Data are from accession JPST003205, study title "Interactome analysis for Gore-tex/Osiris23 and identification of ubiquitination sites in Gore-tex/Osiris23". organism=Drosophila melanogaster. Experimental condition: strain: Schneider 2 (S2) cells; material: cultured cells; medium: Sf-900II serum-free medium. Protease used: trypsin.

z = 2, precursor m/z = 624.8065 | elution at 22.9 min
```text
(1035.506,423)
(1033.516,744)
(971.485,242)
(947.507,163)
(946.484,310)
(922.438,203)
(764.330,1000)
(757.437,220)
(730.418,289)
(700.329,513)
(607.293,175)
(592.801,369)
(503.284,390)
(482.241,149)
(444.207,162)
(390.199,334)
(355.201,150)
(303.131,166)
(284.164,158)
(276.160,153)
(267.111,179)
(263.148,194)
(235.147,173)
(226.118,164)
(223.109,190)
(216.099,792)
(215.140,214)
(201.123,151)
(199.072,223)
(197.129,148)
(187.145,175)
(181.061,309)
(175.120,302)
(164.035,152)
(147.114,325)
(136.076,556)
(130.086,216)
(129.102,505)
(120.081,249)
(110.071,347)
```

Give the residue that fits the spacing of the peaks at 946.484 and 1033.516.
The gap comes to 87.032. The residue that fits is serine (S), residue mass 87.032.

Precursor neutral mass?
1247.598 Da. Working: subtract the proton mass 1.00728 from the m/z, then multiply by 2.

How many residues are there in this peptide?
11 amino acid residues.

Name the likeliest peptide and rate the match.
SQSSENILNEK
Confidence in the match: 0.99
Could also be: none close

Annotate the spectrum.
y1-18 129.102
y1-17 130.086
y1 147.114
b2-17 199.072
b2 216.099
y2 276.160
b3 303.131
y3 390.199
y4 503.284
y6 730.418
y8 946.484
y9 1033.516

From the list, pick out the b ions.
b2 and b3.